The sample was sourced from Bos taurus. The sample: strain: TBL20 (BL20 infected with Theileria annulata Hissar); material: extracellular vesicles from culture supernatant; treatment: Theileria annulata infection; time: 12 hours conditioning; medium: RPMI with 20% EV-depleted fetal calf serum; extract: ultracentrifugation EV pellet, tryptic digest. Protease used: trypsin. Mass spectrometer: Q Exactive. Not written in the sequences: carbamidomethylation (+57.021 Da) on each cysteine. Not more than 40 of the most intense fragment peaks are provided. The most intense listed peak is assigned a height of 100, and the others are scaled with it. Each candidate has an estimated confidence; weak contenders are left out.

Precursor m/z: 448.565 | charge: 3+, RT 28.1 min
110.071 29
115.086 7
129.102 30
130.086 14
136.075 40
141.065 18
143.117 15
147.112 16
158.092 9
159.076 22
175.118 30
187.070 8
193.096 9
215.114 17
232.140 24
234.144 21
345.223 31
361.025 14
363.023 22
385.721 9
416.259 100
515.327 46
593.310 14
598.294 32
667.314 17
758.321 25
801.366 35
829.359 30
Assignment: GTARPDCAVAIGR
Probability correct: 0.99
Modifications: only the fixed ones
Share of listed intensity explained: 63%
Backbone bonds with an ion: 8 of 12
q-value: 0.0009
Organism: Bos taurus
Residues the ladder does not order: G1-T2, A3-D6
Fragment matches: y_4 416.26 | y_5 515.33 | a_8 801.37 | b_6 598.29 | y_3 345.22 | y_1 175.12 | b_8 829.36 | b_7 758.32 | y_2 232.14 | b_2 159.08 | b_2-H2O 141.07 | y_2-NH3 215.11 | y_11(2+) 593.31 | y_1-NH3 158.09